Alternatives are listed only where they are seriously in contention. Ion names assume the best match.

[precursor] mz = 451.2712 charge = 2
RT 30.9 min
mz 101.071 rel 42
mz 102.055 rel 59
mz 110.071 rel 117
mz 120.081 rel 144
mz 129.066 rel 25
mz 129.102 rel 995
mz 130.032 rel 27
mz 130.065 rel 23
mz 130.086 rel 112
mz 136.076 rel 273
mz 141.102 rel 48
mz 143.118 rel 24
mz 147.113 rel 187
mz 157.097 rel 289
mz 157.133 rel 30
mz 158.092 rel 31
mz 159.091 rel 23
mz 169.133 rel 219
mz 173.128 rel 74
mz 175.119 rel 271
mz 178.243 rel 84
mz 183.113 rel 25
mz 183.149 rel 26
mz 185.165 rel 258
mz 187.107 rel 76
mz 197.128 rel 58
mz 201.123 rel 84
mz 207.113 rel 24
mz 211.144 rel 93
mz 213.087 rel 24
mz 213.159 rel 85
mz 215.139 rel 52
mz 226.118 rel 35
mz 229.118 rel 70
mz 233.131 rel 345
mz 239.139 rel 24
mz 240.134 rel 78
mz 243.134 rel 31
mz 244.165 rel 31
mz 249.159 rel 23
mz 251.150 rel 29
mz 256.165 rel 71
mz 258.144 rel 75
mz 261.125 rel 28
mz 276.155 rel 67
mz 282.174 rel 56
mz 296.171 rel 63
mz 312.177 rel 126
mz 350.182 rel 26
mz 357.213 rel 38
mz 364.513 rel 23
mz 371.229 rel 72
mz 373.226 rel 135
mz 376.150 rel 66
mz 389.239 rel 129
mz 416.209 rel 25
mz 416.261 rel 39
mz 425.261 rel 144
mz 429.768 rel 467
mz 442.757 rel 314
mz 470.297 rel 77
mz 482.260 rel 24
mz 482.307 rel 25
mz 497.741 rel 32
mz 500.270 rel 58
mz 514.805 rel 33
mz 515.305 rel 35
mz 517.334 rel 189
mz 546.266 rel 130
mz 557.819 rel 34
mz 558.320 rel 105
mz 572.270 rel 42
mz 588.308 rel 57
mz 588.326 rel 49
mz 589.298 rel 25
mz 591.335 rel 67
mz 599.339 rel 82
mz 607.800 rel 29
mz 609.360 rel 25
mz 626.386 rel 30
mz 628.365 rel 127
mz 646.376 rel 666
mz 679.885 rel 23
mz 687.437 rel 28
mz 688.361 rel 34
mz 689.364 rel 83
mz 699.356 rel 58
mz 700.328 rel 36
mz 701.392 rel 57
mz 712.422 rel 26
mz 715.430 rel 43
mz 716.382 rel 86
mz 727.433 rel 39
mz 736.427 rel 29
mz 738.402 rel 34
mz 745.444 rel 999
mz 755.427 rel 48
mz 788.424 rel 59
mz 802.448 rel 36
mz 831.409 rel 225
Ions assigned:
y_1 +K 147.113
y_2 +E 276.155
y_3 +L 389.239
y_4 +K 517.334
y_5 +E 646.376
y_6 +V 745.444
y_6²⁺ 373.226
b_1 +[Carbamyl]-I 157.097
b_2 +V 256.165
b_5 +EKL 626.386
b_6 +E 755.427
y_1-NH3 130.086
y_2-H2O 258.144
y_3-H2O 371.229
y_5-H2O 628.365
y_6-H2O 727.433
b_5-NH3 609.360
b_6-NH3 738.402
a_1 129.102
a_3 357.213
parent-NH3²⁺ 442.757
internal VE-CO 201.123
internal LE-CO 215.139
internal VE 229.118
internal LE 243.134
internal VEKL 470.297
internal EKLE 500.270
immonium E 102.055
Peptide: [Carbamyl]-IVEKLEK, probability 85%
PTMs: carbamylation on the N-terminus; Elemental formula: C40H72N10O13; Precursor mass error: -0.2 ppm; Explained intensity: 49%; Backbone bonds with an ion: 6 of 6; Stretches of unproven order: none

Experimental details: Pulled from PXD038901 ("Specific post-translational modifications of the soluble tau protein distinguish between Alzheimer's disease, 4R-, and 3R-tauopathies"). Species sampled: Homo sapiens. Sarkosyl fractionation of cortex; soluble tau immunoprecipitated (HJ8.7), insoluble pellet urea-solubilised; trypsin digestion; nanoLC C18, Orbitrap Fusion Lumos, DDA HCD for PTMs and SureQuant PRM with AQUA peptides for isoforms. Conditions of this sample: material: post mortem brain cortex. Peptides were generated by digestion with trypsin. Instrument: Orbitrap Fusion Lumos; fragmentation: HCD.